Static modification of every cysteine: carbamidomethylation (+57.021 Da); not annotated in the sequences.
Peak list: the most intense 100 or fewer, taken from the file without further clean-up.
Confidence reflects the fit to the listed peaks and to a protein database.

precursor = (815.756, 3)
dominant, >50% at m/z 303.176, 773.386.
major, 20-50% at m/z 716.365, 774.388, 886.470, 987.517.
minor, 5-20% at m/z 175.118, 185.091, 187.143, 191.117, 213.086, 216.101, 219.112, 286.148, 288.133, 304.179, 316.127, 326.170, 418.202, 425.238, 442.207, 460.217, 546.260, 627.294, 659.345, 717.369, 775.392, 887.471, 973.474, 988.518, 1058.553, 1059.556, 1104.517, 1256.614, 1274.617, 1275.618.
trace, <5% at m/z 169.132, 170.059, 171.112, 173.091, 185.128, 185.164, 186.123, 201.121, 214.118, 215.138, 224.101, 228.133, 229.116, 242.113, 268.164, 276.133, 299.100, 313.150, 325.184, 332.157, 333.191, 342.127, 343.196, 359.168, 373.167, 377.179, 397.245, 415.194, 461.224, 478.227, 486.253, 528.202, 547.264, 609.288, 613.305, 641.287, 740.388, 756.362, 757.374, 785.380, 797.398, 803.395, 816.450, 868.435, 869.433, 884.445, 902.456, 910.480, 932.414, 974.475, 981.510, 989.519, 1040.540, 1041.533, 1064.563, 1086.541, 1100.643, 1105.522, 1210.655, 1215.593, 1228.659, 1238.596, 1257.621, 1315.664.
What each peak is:
y_7 773.386
y_2 303.176
y_7 isotope 774.388
y_6 716.365
y_9 987.517
y_8 886.470
a_2 191.117
y_10 1058.553
internal PDL 326.170
y_9 isotope 988.518
b_5-H2O 460.217
b_2 219.112
y_6 isotope 717.369
internal TI-CO 187.143
y_1 175.118
y_4 546.260
b_13-H2O 1256.614
y_8 isotope 887.471
a_8 775.392
y_10 isotope 1059.556
internal PDLVSD 627.294
internal PD 213.086
b_13 1274.617
y_5 659.345
y_2 isotope 304.179
y_3 418.202
y_2-NH3 286.148
internal PDLV 425.238
b_11 1104.517
internal PD-CO 185.091
b_13 isotope 1275.618
y_12 1228.659
b_9-H2O 884.445
internal LG 171.112
y_7-NH3 756.362
y_10-H2O 1040.540
b_3 276.133
b_13-H2O isotope 1257.621
b_9 902.456
internal LA 185.128
internal DL 229.116
y_12-H2O 1210.655
y_9 2nd isotope 989.519
b_4 377.179
b_8-H2O 785.380
b_11 isotope 1105.522
internal IGG 228.133
b_4-H2O 359.168
internal AT 173.091
b_5-H2O isotope 461.224
internal TI 215.138
b_8 803.395
internal SDLG 373.167
y_4 isotope 547.264
internal GLAT 343.196
internal DL-CO 201.121
b_5 478.227
Candidate peptides:
1. AFGTTPDLVSDLGLATIGGLQDQR (confident)
Formula: C106H173N29O37 | Calculated monoisotopic mass: 2444.2547 Da | Intensity explained: 77% | From protein: Beta-N-acetylglucosaminidase (nagZ, A0A0K2G6R4) | Taxon: Nitrospira moscoviensis | Precursor neutral mass: 2444.246 Da | Order taken from the database: A1-F2, P6-L8, S10-D11

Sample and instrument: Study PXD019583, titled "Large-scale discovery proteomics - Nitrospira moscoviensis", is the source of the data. organism=Nitrospira moscoviensis. Sample conditions: run type: fraction series; strain: M-1; genome: NZ_CP011801.1; material: cells; medium: NOB mineral salts medium with nitrite; setting: membrane bioreactor, steady state; extract: soluble protein fraction, high pH reversed-phase fractionated; fraction: high pH fraction 6. Enzyme: trypsin. The data come from Q Exactive.